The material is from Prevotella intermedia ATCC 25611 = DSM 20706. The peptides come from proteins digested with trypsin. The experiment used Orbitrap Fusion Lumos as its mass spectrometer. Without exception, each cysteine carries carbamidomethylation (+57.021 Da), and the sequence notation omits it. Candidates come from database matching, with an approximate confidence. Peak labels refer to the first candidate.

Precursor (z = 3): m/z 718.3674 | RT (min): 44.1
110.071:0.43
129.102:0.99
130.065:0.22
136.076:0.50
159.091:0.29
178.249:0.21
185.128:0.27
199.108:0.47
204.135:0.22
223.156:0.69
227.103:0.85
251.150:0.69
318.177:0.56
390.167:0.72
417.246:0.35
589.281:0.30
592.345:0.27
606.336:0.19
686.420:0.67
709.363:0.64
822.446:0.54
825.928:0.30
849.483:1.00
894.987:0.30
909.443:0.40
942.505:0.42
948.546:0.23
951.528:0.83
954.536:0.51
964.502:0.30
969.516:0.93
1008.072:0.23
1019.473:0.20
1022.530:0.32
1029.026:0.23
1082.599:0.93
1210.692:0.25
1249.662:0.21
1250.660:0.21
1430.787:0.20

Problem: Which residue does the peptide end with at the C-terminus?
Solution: Lysine (K)

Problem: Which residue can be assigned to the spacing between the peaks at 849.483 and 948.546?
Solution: Gap: 99.063 | Match: valine (V) | Residue mass: 99.068

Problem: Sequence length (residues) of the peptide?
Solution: Residues: 19.

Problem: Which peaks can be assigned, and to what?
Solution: y2 (204.14), y3 (318.18), y4 (417.25), y7 (686.42), y8 (849.48), y9 (948.55), y11 (1249.66), y15^2+ (825.93), b2 (227.10), b3 (390.17), b9 (1019.47), y1-H2O (129.10), a2 (199.11), Y immonium (136.08), W immonium (159.09), y11 M+1 (1250.66)

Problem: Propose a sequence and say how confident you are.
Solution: PEYISGEKDWVYGVLVNGK [almost certain]

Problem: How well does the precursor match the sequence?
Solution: Theory gives m/z 718.3686; the error is then -1.7 ppm.

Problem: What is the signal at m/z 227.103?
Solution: That's b2 at m/z 227.103, in other words the first 2 residues (PE), charge 1+.